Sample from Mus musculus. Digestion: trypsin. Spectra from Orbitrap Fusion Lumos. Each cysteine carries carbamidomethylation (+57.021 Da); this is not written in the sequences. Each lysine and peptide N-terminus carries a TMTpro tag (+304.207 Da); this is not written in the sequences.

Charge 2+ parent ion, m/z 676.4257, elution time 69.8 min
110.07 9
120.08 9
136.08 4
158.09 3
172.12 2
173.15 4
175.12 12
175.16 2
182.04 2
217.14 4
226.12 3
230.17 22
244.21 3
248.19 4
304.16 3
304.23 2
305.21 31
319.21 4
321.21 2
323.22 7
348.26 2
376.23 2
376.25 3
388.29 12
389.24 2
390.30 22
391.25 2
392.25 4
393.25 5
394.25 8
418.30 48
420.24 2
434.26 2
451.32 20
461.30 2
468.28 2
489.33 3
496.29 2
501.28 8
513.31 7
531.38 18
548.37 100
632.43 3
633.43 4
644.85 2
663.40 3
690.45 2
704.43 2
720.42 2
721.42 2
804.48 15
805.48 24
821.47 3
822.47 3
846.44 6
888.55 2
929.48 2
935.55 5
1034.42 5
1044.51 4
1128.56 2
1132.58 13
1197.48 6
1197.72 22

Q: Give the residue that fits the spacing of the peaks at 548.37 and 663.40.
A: The match is aspartate (D): gap 115.03, residue mass 115.03.

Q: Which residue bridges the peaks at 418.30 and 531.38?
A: Gap of 113.08 observed, consistent with residue mass 113.08 for leucine or isoleucine (L/I).

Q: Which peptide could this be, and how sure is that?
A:
1. LIASDPK - 90%

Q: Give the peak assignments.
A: {"intact tag": 305.21, "a1": 390.30, "b1": 418.30, "y1": 451.32, "b2": 531.38, "y2": 548.37, "y3": 663.40, "b5": 804.48, "y5": 821.47}

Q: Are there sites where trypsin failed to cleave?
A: No missed cleavages.

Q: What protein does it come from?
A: Integrin alpha-E (Itgae, Q60677), residues 349 to 355.